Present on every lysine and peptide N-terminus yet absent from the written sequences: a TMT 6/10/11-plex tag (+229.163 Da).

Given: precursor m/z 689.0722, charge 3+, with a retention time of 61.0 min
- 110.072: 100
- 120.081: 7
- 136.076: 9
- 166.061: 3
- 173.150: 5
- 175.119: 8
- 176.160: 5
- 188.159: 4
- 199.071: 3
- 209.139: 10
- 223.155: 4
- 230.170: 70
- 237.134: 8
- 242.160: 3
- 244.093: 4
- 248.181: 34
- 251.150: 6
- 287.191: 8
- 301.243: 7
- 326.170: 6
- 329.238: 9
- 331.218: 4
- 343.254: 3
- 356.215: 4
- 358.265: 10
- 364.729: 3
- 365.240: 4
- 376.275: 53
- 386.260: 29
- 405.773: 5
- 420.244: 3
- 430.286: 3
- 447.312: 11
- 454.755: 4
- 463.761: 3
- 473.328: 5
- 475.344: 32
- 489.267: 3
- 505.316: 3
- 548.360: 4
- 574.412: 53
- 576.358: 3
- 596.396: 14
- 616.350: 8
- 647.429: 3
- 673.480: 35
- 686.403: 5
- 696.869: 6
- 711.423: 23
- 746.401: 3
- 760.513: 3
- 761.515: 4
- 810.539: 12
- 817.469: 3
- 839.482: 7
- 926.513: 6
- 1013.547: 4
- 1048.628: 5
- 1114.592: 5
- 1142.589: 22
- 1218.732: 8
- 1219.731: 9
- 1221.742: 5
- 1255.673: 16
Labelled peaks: y1 +K at 376.275 | y2 +V at 475.344 | y3 +V at 574.412 | y4 +V at 673.480 | y5 +H at 810.539 | y5^2 at 405.773 | b1 +G at 287.191 | b2 +V at 386.260 | b4 +PL at 596.396 | b5 +D at 711.423 | b6 +Q at 839.482 | b7 +S at 926.513 | b8 +S at 1013.547 | b9 +E at 1142.589 | b10 +L at 1255.673 | b11^2 +H at 696.869 | b12^2 +V at 746.401 | a2 at 358.265 | a9 at 1114.592 | internal-HV-CO at 209.139 | internal-LH-CO at 223.155 | internal-HV at 237.134 | internal-DQ at 244.093 | internal-LH at 251.150 | internal-PLD at 326.170 | imm(H) at 110.072 | whole tag at 230.170
Likeliest peptide: GVPLDQSSELHVVVK
Probability: 99%
Chemical formula: C87[13C]8H159N21[15N]2O27 | Calculated mass: 2064.1985 Da | Mass error: -1.8 ppm | Intensity explained: 72% | Cleavages seen: 13 of 14 | Protein: Dysferlin (DYSF, A0A9L0R8C2) | Residues: 310-324 | Taxon: Equus caballus

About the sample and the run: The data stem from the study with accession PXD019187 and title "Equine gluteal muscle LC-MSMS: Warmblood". Sample origin: Equus caballus. Sample conditions: strain: Warmblood; material: gluteus medius muscle; mixed groups: myofibrillar myopathy and control horses in one TMT10 set; extract: RIPA buffer protein extract, tryptic peptides. Digestion enzyme: trypsin. Instrument | Q Exactive HF.